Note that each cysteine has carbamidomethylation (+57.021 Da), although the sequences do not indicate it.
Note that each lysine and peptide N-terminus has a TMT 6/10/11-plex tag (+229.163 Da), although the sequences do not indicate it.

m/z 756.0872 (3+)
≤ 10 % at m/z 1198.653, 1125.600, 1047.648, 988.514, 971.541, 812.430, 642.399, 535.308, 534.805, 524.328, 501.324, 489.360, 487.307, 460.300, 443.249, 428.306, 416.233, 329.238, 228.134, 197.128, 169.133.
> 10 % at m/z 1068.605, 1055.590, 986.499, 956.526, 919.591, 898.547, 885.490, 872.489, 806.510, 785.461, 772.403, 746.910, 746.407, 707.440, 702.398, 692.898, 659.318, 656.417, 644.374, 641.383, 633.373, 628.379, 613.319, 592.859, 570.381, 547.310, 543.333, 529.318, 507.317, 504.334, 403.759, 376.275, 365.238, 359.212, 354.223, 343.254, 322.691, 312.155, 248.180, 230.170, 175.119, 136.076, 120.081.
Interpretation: VVDIELNGEPVDLHMK (99%)
Modified residues: only the fixed ones | Theoretical neutral mass: 2265.2444 Da | Precursor error: -2.1 ppm | Matched intensity: 38% | Backbone bonds with an ion: 11 of 15 | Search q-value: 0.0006 | From protein: Phosphatidate phosphatase LPIN3 (LPIN3, Q9BQK8) | Precursor neutral mass: 2265.240 Da | Residues the ladder does not order: N7-E9, P10-V11, D12-L13
Annotated peaks: 230.17: intact tag, 376.28: y1, 785.46: b5, 507.32: y2, 543.33: b3, 644.37: y3, 312.16: internal-PVD, 1068.61: y7, 656.42: b4, 322.69: y3(2+), 898.55: b6, 872.49: y5, 535.31: y7(2+) M+1, 428.31: b2, 1198.65: b9, 329.24: b1, 534.81: y7(2+)

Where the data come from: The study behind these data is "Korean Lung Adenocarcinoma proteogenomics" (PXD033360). Organism: Homo sapiens. Sample conditions: material: lung tissue; clinical group: never-smoker lung adenocarcinoma without EGFR or ALK alteration; extract: tryptic peptides, high-pH reversed-phase fraction, global proteome; fraction: 11. The protease used was trypsin. Mass spectrometer: Q Exactive. Fragmentation method: HCD.